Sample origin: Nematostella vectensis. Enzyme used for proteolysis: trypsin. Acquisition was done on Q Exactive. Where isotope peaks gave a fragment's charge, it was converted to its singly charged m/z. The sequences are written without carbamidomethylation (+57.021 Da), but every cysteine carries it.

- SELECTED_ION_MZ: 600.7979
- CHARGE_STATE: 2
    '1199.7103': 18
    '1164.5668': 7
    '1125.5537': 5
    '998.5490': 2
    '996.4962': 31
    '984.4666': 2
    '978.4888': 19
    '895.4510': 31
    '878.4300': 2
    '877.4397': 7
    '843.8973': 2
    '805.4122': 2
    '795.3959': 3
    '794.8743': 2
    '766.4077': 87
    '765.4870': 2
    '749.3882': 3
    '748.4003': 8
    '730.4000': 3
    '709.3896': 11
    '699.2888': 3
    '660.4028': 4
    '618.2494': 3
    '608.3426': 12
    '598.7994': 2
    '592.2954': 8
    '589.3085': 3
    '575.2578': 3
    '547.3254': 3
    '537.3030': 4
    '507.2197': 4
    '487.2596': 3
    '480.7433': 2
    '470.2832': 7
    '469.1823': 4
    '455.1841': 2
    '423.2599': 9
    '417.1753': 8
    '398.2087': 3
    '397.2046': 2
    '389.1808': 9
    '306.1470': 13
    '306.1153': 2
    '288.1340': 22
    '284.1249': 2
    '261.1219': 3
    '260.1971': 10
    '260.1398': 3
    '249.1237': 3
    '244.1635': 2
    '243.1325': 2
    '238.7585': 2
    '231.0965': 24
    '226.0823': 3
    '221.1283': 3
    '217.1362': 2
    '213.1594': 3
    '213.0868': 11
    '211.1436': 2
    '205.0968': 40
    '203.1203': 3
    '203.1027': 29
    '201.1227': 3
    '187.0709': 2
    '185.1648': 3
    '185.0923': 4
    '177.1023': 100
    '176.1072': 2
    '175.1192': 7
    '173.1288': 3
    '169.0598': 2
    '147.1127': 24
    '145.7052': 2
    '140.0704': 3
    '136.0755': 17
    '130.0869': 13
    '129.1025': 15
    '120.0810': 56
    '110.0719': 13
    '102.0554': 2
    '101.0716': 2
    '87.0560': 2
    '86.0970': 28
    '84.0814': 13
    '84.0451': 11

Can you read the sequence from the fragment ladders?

The precursor ion at m/z 600.7979 carries charge 2+, so its neutral mass is 1199.581 Da.

y ions: C-terminus first, starting mass water plus a proton (19.018):
y1 147.1127: +128.0949 = K
y2 260.1971: +113.0844 = L/I
y3 423.2599: +163.0628 = Y
y4 537.3030: +114.0431 = N
y5 608.3426: +71.0396 = A
y6 709.3896: +101.0470 = T
y7 766.4077: +57.0181 = G
y8 895.4510: +129.0433 = E
y9 996.4962: +101.0452 = T
MH+ - last y ion: 204.09 = a gap that could be F + G

Starting from a proton (1.007), the b series reads from the N-terminus:
b2 205.0968: +204.0895 = a gap that could be F + G
b3 306.1470: +101.0502 = T

That gives [204.0895 Da]TEGTANYLK; these steps do not settle the rest. Leu and Ile weigh the same, so both are written L.

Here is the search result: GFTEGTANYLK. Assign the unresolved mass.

- GF: calculated 204.090, observed 204.0895
Calculated mass 1199.582 Da; observed 1199.581 Da.

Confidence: 0.99
Matched peaks: {"177.10": "a(2)", "766.41": "y(7)", "120.08": "immonium F", "205.10": "b(2)", "895.45": "y(8)", "996.50": "y(9)", "203.10": "int(TE-CO)", "86.10": "immonium L/I", "231.10": "int(TE)", "147.11": "y(1)", "288.13": "b(3)-H2O", "978.49": "y(9)-H2O", "136.08": "immonium Y", "129.10": "y(1)-H2O", "84.08": "immonium K-NH3", "130.09": "y(1)-NH3", "306.15": "b(3)", "608.34": "y(5)", "213.09": "int(TE-H2O)", "84.05": "immonium E-H2O", "709.39": "y(6)", "260.20": "y(2)", "423.26": "y(3)", "417.18": "b(4)-H2O", "748.40": "y(7)-H2O", "877.44": "y(8)-H2O", "1125.55": "y(10)-H2O", "537.30": "y(4)", "749.39": "y(7)-NH3", "221.13": "int(FT-CO)", "249.12": "int(FT)", "878.43": "y(8)-NH3", "87.06": "immonium N", "187.07": "int(EG)", "169.06": "int(EG-H2O)", "102.06": "immonium E"}